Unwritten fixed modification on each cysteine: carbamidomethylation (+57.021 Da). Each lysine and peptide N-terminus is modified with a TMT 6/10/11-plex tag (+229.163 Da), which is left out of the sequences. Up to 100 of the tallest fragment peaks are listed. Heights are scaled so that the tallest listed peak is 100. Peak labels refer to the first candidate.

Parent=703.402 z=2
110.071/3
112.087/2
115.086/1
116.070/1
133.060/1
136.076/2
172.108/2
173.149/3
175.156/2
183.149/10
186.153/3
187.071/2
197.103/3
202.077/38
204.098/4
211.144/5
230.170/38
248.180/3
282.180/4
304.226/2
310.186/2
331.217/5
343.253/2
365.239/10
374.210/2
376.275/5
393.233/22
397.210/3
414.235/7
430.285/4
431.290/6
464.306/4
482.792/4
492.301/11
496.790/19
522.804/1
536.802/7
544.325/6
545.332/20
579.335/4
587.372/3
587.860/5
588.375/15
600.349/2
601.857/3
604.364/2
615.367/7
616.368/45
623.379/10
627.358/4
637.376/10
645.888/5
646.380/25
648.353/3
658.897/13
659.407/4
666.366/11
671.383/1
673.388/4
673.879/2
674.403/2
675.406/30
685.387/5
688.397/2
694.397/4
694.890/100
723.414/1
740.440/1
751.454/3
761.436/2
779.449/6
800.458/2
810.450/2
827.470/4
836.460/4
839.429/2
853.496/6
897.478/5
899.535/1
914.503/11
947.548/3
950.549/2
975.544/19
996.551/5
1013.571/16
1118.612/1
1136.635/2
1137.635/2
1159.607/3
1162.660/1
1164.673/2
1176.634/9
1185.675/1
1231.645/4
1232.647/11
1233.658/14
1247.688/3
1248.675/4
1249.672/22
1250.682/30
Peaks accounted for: {"imm R-NH3": 112.087, "y1": 133.060, "imm Y": 136.076, "y2-NH3": 187.071, "y2": 204.098, "whole tag": 230.170, "internal PIA": 282.180, "a1": 365.239, "b1": 393.233, "y4-NH3": 397.210, "y4": 414.235, "a2": 464.306, "b2": 492.301, "b7++": 496.790, "b8-NH3++": 536.802, "b3": 579.335, "b9++": 601.857, "y6": 627.358, "b10++": 637.376, "b4-H2O": 648.353, "b4": 666.366, "parent-H2O++": 694.397, "parent-NH3++": 694.890, "y7-NH3": 723.414, "y7": 740.440, "a5": 751.454, "b5-H2O": 761.436, "b5": 779.449, "y8-NH3": 810.450, "y8": 827.470, "y9-NH3": 897.478, "y9": 914.503, "b7-NH3": 975.544, "y10-NH3": 996.551, "y10": 1013.571, "b9-NH3": 1185.675}
Proposed peptide: YVSSIGRPIAN
Match confidence: confident
Modifications: only the fixed ones | Theoretical neutral mass: 1404.7928 Da | Explained intensity: 44% | Bond coverage: 8 of 10 | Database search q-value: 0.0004 | Observed mass: 1404.789 Da | Termini: one end was not made by the enzyme | Residues the ladder does not order: G6-R7, P8-I9

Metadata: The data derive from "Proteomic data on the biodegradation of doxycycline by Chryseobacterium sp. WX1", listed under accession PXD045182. In terms of species, the sample is from Chryseobacterium sp. P567. Recorded for this sample: strain: WX1; material: cells; time: 24 h; medium: doxycycline degradation medium. The proteins underwent trypsin digestion. Spectra were recorded on Orbitrap Exploris 480 using HCD fragmentation.